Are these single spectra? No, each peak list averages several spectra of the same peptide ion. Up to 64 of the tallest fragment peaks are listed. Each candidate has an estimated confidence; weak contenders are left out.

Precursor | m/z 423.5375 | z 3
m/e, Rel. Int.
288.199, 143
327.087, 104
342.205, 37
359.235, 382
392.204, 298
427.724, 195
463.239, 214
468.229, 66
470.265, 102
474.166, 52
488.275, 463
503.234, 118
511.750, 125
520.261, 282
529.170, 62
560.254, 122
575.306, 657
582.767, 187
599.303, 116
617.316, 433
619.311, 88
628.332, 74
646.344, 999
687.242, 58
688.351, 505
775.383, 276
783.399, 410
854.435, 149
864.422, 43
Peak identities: y2 at 288.20, y3 at 359.24, y4 at 488.28, y5 at 575.31, y6 at 646.34, y7 at 783.40, y7(2+) at 392.20, y8 at 854.44, y8(2+) at 427.72, y9(2+) at 463.24, y10(2+) at 520.26, y3-17 at 342.21, y4-18 at 470.27, y6-18 at 628.33, y10-17(2+) at 511.75, b3-17 at 327.09
Putative peptide: DNNAAHASEALR (99%)
PTMs: none; Molecular formula: C50H81N19O20; Explained intensity: 69%; Bonds covered: 9 of 11; From protein: Large ribosomal subunit protein uL16 (RPL10, P45633); Residues: 142-153; Residues the ladder does not order: D1-N2, L11-R12

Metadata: The sample originates from Zea mays. Ions fragmented via CID.